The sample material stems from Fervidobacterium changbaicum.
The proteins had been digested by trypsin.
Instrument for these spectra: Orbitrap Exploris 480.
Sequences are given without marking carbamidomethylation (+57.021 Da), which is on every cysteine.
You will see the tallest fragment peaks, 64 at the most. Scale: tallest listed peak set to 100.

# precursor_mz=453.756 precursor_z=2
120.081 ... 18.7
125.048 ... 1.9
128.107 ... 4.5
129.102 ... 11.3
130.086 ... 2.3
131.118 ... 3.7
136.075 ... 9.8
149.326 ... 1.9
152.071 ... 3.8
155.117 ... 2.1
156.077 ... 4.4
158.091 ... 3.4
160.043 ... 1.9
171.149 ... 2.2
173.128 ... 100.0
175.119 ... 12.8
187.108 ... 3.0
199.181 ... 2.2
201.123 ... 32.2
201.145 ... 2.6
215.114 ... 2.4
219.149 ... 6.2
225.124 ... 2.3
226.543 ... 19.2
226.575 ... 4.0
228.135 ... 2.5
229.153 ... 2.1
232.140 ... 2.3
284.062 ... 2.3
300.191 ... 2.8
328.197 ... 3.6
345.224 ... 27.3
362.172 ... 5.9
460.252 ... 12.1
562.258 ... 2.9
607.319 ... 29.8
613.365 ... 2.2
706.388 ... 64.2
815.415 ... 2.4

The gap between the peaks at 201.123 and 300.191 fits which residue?
Gap 99.068: valine (V), residue mass 99.068.

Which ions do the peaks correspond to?
175.119 (y1 +R); 232.140 (y2 +G); 345.224 (y3 +L); 460.252 (y4 +D); 607.319 (y5 +F); 706.388 (y6 +V); 201.123 (b2 +TV); 300.191 (b3 +V); 158.091 (y1-NH3); 215.114 (y2-NH3); 328.197 (y3-NH3); 173.128 (a2); 362.172 (internal VFD); 120.081 (Imm-F)

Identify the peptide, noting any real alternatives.
TVVFDLGR
Estimated confidence: confident

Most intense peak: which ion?
The peak at m/z 173.128 is a2: the first 2 residues (TV), charge 1+, minus CO.

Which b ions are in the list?
b2 and b3.

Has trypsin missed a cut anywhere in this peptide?
No missed cleavages.

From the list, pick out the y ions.
y1, y2, y3, y4, y5 and y6.